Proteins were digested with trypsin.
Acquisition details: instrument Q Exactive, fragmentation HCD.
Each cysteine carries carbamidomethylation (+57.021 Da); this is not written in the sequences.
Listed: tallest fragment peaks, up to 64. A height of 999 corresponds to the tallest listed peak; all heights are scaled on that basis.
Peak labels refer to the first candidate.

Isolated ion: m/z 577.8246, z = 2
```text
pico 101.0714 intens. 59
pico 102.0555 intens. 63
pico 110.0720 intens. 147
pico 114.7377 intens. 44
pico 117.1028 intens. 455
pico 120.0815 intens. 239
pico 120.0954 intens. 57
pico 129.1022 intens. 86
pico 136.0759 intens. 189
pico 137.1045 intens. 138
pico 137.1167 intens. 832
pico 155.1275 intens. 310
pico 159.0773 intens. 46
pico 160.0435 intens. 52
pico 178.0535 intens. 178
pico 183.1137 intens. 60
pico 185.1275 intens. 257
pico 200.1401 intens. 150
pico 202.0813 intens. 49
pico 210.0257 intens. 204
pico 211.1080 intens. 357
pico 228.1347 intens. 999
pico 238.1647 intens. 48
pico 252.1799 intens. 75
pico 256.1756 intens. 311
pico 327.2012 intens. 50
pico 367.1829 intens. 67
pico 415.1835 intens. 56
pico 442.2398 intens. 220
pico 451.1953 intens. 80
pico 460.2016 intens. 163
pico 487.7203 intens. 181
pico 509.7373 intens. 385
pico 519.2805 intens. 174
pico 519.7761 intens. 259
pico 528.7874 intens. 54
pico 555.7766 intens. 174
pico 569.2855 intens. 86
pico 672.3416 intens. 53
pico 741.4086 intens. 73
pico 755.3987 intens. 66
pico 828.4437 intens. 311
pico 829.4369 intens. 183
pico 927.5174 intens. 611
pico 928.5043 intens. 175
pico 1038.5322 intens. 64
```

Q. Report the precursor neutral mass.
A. The m/z less the proton mass (1.00728), all multiplied by 2, is 1153.635 Da.

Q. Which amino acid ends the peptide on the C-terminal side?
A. K, that is, lysine.

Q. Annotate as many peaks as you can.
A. 155.1275 (y_1); 256.1756 (y_2); 442.2398 (y_4); 741.4086 (y_6); 828.4437 (y_7); 927.5174 (y_8); 228.1347 (b_2); 327.2012 (b_3); 137.1167 (y_1-H2O); 238.1647 (y_2-H2O); 519.2805 (y_9-H2O^2); 519.7761 (y_9-NH3^2); 211.1080 (b_2-NH3); 200.1401 (a_2); 101.0714 (imm Q); 102.0555 (imm E); 136.0759 (imm Y)

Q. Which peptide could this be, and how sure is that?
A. VQVSYK[Label:13C(6)15N(2)]GETK[Label:13C(6)15N(2)], 99%

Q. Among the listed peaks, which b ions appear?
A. b2 and b3.

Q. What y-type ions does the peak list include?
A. y1, y2, y4, y6, y7 and y8.